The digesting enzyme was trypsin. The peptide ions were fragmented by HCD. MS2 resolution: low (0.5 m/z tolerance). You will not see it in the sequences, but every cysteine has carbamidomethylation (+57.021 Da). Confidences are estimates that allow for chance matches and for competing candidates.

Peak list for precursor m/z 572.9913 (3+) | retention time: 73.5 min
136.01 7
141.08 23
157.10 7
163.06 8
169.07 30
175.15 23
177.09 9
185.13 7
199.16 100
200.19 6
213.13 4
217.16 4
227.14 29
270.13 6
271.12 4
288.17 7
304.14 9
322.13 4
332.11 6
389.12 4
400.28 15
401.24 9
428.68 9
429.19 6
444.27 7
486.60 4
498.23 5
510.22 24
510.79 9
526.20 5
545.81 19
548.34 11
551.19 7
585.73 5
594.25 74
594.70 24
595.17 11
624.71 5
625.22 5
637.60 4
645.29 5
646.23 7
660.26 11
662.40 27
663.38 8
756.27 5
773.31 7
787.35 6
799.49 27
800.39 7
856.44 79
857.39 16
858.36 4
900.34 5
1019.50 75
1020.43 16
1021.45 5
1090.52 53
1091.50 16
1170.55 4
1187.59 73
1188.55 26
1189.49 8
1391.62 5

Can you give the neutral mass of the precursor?
With 1.00728 as the proton mass, (m/z − 1.00728) × 3 = 1715.952 Da.

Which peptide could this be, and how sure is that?
1. LIVGFPAYGHNFILR	0.99

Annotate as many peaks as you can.
y1 (175.15) | y2 (288.17) | y3 (401.24) | y4 (548.34) | y5 (662.40) | y6 (799.49) | y6²⁺ (400.28) | y7 (856.44) | y7²⁺ (428.68) | y8 (1019.50) | y8²⁺ (510.22) | y9 (1090.52) | y9²⁺ (545.81) | y10 (1187.59) | y10²⁺ (594.25) | y12 (1391.62) | b2 (227.14) | y1-H2O (157.10) | y2-H2O (270.13) | y5-NH3 (645.29) | y10-NH3 (1170.55) | a2 (199.16) | imm Y (136.01) | y5 iso1 (663.38) | y6 iso1 (800.39) | y7 iso1 (857.39) | y8 iso1 (1020.43) | y9 iso1 (1091.50) | y10 iso1 (1188.55)

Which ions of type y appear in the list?
y1, y2, y3, y4, y5, y6, y7, y8, y9, y10 and y12.

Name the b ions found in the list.
b2.

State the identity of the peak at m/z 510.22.
mz=510.22; ion=y8²⁺; description=the last 8 residues (YGHNFILR), charge 2+

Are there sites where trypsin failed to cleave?
No.